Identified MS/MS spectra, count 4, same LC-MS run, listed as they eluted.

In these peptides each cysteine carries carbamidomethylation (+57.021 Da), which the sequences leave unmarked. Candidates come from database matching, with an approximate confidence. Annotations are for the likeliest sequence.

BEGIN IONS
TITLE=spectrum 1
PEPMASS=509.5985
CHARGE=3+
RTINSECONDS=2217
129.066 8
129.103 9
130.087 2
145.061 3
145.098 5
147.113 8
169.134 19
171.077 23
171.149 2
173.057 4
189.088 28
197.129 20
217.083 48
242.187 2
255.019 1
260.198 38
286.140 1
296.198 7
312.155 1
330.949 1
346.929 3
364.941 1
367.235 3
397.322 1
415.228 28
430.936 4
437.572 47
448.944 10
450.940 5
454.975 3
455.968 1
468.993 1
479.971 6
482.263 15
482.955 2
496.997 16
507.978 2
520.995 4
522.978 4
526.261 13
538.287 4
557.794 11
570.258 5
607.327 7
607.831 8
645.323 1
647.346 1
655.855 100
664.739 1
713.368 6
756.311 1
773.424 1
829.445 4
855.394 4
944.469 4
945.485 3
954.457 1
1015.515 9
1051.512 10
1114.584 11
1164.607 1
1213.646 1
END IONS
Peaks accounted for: y1 +K = 147.113, y2 +L = 260.198, y4 +YD = 538.287, y6 +YK = 829.445, y6++ = 415.228, y7 +D = 944.469, y8 +A = 1015.515, y9 +V = 1114.584, y9++ = 557.794, y10 +V = 1213.646, y10++ = 607.327, y11++ +P = 655.855, y11+++ = 437.572, y12++ +D = 713.368, b2 +TD = 217.083, y1-H2O = 129.103, y1-NH3 = 130.087, y2-H2O = 242.187, y11-NH3++ = 647.346, a2 = 189.088, a3 = 286.140, internal PV-CO = 169.134, internal PV = 197.129, internal PVV = 296.198, internal DPV = 312.155, internal PVVA = 367.235, internal PVVAD = 482.263, internal DYKY = 570.258, internal PVVADY = 645.323, y10++ isotope = 607.831
Leading candidate: TDPVVADYKYDLK
Confidence in the match: near certain
Matched intensity: 76%
Bonds covered: 10 of 12
Source protein: Peroxisome proliferator-activated receptor gamma (PPARG, P37231)

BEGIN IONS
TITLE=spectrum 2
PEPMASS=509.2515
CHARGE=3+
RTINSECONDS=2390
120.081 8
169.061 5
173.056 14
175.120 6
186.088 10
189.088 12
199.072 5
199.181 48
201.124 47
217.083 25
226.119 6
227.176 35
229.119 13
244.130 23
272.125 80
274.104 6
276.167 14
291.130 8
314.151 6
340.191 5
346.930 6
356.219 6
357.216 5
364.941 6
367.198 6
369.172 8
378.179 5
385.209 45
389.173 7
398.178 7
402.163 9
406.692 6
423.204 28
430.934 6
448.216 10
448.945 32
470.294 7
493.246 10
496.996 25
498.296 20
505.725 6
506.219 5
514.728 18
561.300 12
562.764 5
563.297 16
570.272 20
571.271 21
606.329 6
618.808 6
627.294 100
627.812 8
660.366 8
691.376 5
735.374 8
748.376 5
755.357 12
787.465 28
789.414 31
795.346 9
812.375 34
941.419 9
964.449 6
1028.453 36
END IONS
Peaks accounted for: y1 +R = 175.120, y2 +T = 276.167, y3 +M(+15.99) = 423.204, y4 +F = 570.272, y5 +G = 627.294, y5++ = 314.151, y6 +Q = 755.357, y6++ = 378.179, y7 +G = 812.375, y7++ = 406.692, y8 +E = 941.419, y9 +S = 1028.453, y9++ = 514.728, y10++ +I = 571.271, y11++ +L = 627.812, b2 +DG = 173.056, b3 +V = 272.125, b4 +L = 385.209, b5 +I = 498.296, y5-CH4SO = 563.297, y6-H2O++ = 369.172, y7-CH4SO = 748.376, y7-NH3 = 795.346, y7-NH3++ = 398.178, y9-CH4SO = 964.449, y9-H2O++ = 505.725, y9-NH3++ = 506.219, y11-H2O++ = 618.808, b4-H2O = 367.198, a3 = 244.130, a4 = 357.216, internal GQ = 186.088, internal SE-CO = 189.088, internal SE-H2O = 199.072, internal LI-CO = 199.181, internal IS = 201.124, internal SE = 217.083, internal LI = 227.176, internal SEG = 274.104, internal SEGQ = 402.163, imm F = 120.081
Leading candidate: DGVLISEGQGFM(+15.99)TR
Confidence in the match: near certain
Matched intensity: 76%
Bonds covered: 12 of 13
Source protein: Peroxisome proliferator-activated receptor gamma (PPARG, P37231)

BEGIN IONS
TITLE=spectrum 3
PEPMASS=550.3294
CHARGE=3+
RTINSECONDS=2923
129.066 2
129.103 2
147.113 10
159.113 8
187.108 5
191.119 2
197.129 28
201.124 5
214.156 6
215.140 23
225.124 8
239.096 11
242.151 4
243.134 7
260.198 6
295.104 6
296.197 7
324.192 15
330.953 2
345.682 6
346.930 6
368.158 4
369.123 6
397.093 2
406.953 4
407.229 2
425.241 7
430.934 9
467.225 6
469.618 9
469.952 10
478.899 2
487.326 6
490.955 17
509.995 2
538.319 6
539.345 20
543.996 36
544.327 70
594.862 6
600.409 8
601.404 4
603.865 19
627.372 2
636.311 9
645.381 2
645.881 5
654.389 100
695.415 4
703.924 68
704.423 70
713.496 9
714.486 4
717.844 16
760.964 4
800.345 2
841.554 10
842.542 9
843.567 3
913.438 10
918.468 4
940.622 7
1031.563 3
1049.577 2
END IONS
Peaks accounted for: y1 +K = 147.113, y2 +I = 260.198, y4 +QV = 487.326, y5 +L = 600.409, y6 +L = 713.496, y7 +Q = 841.554, y8 +V = 940.622, y9++ +H = 539.345, y10++ +E = 603.865, y11++ +T = 654.389, y12++ +V = 703.924, y12+++ = 469.618, b2 +Q(+0.98)I = 243.134, y1-H2O = 129.103, y10-H2O++ = 594.862, y11-H2O++ = 645.381, y11-NH3++ = 645.881, y12-NH3++ = 695.415, b2-H2O = 225.124, b3-H2O = 324.192, b4-H2O = 425.241, b8-H2O = 918.468, b9-H2O = 1031.563, a2 = 215.140, precursor-H2O+++ = 544.327, internal VT = 201.124, internal QL-CO = 214.156, internal QL = 242.151, internal TEH = 368.158, internal VTEH = 467.225, y12+++ isotope = 469.952, y12++ isotope = 704.423
Leading candidate: Q(+0.98)IVTEHVQLLQVIK
Confidence in the match: near certain
Matched intensity: 69%
Bonds covered: 11 of 13
Source protein: Peroxisome proliferator-activated receptor gamma (PPARG, P37231)

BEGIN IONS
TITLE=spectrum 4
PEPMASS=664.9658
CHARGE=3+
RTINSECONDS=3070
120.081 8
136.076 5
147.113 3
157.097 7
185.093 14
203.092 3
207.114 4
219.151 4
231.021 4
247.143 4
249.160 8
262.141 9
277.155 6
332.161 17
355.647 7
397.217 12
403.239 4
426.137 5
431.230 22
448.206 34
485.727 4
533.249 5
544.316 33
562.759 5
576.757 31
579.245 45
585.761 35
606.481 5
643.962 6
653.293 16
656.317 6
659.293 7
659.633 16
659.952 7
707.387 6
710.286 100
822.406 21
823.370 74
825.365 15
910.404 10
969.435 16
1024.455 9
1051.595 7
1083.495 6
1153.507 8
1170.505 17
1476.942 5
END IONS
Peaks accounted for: y1 +K = 147.113, y2 +D = 262.141, y4 +GE = 448.206, y5 +M = 579.245, y6 +M = 710.286, y6++ = 355.647, y7 +L = 823.370, y8 +S = 910.404, y9 +N = 1024.455, b2 +SP = 185.093, b3 +F = 332.161, b4 +V = 431.230, b5 +I = 544.316, b7 +YD = 822.406, b8 +M(+15.99) = 969.435, b9 +N = 1083.495, b10 +S = 1170.505, a2 = 157.097, a4 = 403.239, precursor-NH3+++ = 659.293, internal FV-CO = 219.151, internal FV = 247.143, internal IY-CO = 249.160, internal IY = 277.155, internal YDM(+15.99) = 426.137, imm F = 120.081, imm Y = 136.076
Leading candidate: SPFVIYDM(+15.99)NSLMMGEDK
Confidence in the match: near certain
Matched intensity: 71%
Bonds covered: 13 of 16
Source protein: Peroxisome proliferator-activated receptor gamma (PPARG, P37231)

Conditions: The sample was prepared from Homo sapiens. Protein digestion was performed with trypsin. Acquired with HCD fragmentation.